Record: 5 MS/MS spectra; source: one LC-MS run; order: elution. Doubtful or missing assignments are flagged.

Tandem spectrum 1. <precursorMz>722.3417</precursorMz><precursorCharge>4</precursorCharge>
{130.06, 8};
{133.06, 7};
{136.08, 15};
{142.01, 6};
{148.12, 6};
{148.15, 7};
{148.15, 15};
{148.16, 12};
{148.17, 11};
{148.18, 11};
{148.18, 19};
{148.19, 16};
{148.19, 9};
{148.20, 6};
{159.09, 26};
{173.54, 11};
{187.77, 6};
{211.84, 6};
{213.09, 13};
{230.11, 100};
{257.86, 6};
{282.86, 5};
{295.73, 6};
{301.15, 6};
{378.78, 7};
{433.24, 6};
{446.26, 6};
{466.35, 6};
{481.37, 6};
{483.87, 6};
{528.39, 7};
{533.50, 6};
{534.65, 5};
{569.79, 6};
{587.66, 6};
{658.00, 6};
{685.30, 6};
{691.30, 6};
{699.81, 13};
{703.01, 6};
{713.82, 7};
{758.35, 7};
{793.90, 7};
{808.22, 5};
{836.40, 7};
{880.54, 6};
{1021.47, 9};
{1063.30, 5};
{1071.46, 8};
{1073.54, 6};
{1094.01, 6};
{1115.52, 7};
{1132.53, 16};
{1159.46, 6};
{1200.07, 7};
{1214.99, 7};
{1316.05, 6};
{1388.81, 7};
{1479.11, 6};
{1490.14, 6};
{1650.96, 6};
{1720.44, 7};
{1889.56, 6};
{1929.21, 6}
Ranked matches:
1. ESGAGGGRASSSKPAASKPSYSQSYWAPN at M+1 0.60
Peak labels:
m/z 133.06: y(1)
m/z 136.08: imm(Y)
m/z 159.09: imm(W)
m/z 213.09: y(2)-NH3
m/z 230.11: y(2)
m/z 301.15: y(3)
m/z 793.90: b(18)++
m/z 1115.52: b(13)-NH3
m/z 1132.53: b(13)
m/z 1200.07: b(25)++

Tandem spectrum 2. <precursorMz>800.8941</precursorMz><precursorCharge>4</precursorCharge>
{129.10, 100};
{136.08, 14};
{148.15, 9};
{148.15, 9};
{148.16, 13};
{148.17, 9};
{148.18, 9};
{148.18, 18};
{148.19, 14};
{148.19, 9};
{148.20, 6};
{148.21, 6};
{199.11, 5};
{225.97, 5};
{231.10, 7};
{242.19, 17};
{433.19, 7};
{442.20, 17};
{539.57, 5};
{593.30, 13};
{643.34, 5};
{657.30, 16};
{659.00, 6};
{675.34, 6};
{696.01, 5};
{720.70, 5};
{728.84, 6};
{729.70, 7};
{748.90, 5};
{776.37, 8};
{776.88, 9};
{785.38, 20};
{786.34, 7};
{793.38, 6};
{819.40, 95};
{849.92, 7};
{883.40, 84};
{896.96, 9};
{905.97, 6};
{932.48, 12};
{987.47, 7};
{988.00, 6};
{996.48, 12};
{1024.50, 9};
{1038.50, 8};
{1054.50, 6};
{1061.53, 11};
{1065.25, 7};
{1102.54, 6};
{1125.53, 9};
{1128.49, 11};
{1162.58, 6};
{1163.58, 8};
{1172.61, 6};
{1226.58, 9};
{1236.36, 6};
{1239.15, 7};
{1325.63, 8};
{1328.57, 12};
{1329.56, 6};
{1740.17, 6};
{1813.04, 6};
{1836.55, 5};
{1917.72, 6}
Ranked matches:
1. LKSDTNDENRPVAEKLYTELPETSFM[+15.9949]R at M+1 0.90
Chemical formula: C137H219N37O49S
Calculated monoisotopic mass: 3198.5503 Da
Residues the ladder does not order: L1-K2, S3-E14, K15-L16, T23-R27
Peak labels:
m/z 136.08: imm(Y)
m/z 242.19: b(2)
m/z 433.19: y(7)-H2O++
m/z 442.20: y(7)++
m/z 593.30: y(5)-CH4SO
m/z 657.30: y(5)
m/z 776.37: b(14)-H2O++
m/z 776.88: b(14)-H2O++ M+1
m/z 785.38: b(14)++
m/z 786.34: y(6)
m/z 819.40: y(7)-CH4SO
m/z 883.40: y(7)
m/z 896.96: b(16)-H2O++
m/z 905.97: b(16)++
m/z 932.48: y(8)-CH4SO
m/z 996.48: y(8)
m/z 1061.53: y(9)-CH4SO
m/z 1102.54: b(19)++
m/z 1125.53: y(9)
m/z 1162.58: y(10)-CH4SO
m/z 1163.58: y(10)-CH4SO M+1
m/z 1226.58: y(10)
m/z 1325.63: y(11)-CH4SO

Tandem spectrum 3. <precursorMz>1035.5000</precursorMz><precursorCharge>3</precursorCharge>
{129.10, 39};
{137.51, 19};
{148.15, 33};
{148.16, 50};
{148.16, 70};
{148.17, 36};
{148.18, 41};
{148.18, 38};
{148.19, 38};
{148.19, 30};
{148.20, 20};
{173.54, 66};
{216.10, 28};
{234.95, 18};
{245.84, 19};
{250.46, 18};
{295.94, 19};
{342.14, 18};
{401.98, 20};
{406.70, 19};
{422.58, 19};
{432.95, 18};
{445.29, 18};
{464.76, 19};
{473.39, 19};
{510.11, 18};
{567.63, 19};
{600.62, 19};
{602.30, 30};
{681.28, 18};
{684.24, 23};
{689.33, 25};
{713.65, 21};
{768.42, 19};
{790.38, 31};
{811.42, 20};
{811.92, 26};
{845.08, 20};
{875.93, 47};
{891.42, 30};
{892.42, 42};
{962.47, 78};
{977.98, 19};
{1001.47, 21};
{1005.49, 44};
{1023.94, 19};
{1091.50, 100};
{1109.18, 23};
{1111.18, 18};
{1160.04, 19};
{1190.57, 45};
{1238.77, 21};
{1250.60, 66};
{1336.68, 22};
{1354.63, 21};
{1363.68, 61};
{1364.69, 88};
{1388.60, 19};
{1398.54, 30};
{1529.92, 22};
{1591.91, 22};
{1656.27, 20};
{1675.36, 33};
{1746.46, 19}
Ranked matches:
1. SQEYDRLISSAIKEEYVEATTSAGNQGR at M+2 0.90
Chemical formula: C130H208N38O50
Calculated monoisotopic mass: 3101.4901 Da
Residues the ladder does not order: S1-Q2, E3-L7, S9-A11, K13-Y16, A23-R28
Peak labels:
m/z 216.10: b(2)
m/z 602.30: y(6)
m/z 689.33: y(7)
m/z 790.38: y(8)
m/z 891.42: y(9)
m/z 892.42: b(7)
m/z 962.47: y(10)
m/z 1005.49: b(8)
m/z 1091.50: y(11)
m/z 1190.57: y(12)
m/z 1250.60: b(11)
m/z 1363.68: b(12)
m/z 1364.69: b(12) M+1

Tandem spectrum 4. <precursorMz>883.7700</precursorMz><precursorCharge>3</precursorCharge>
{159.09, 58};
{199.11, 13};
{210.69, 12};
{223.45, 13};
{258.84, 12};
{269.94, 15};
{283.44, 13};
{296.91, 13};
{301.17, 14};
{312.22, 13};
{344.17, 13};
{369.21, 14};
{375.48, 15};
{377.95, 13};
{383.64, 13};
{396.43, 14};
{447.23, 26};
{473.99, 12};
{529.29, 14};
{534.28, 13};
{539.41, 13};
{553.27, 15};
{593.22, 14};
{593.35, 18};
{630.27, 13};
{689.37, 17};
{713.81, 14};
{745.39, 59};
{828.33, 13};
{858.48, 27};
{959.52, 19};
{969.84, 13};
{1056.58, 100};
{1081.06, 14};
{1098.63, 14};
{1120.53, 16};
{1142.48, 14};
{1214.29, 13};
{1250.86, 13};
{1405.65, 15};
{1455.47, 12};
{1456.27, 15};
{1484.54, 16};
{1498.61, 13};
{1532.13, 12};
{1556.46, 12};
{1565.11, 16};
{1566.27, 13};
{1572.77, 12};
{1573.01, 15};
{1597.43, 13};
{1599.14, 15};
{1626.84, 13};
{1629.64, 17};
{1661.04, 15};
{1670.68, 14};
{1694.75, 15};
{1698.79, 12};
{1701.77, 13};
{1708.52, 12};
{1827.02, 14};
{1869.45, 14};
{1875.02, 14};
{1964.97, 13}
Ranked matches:
1. INQKASDFTDIGDWPTLGAAVSGGAR at M+2 0.60
2. IN[+0.9840]QKASDFTDIGDWPTLGAAVSGGAR at M+1 0.25
The 1 Da shift has two readings: isotope or deamidation.
Peak labels under the best match:
m/z 159.09: imm(W)
m/z 369.21: internal PTLG
m/z 447.23: y(5)
m/z 745.39: y(9)
m/z 858.48: y(10)
m/z 959.52: y(11)
m/z 1056.58: y(12)
m/z 1120.53: b(10)
m/z 1405.65: b(13)

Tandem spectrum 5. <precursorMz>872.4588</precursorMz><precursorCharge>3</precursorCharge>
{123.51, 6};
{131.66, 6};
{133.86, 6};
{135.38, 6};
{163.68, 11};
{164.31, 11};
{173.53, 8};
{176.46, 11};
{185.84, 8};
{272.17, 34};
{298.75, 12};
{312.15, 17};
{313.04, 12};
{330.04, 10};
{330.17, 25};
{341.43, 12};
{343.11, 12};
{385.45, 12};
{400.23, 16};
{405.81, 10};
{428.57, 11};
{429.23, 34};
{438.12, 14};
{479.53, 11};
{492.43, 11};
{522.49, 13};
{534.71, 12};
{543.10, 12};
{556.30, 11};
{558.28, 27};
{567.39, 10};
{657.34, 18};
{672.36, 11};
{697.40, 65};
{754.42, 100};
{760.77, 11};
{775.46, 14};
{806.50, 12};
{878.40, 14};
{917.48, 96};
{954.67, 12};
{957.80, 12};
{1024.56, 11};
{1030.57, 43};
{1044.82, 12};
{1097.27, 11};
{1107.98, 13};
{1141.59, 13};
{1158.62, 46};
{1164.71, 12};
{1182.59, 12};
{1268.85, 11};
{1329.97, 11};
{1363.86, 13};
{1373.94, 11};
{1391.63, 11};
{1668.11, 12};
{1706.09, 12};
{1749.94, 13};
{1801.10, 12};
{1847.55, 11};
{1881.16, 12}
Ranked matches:
1. INDVVEVGSGNGTTLQLYGPSIQPR at M+1 0.80
2. INDVVEVGSGN[+0.9840]GTTLQLYGPSIQPR 0.10
The 1 Da shift has two readings: isotope or deamidation.
Peak labels under the best match:
m/z 272.17: y(2)
m/z 400.23: y(3)
m/z 697.40: y(6)
m/z 754.42: y(7)
m/z 917.48: y(8)
m/z 1030.57: y(9)
m/z 1141.59: y(10)-NH3
m/z 1158.62: y(10)

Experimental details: Enzyme: trypsin. The instrument used was Orbitrap Fusion.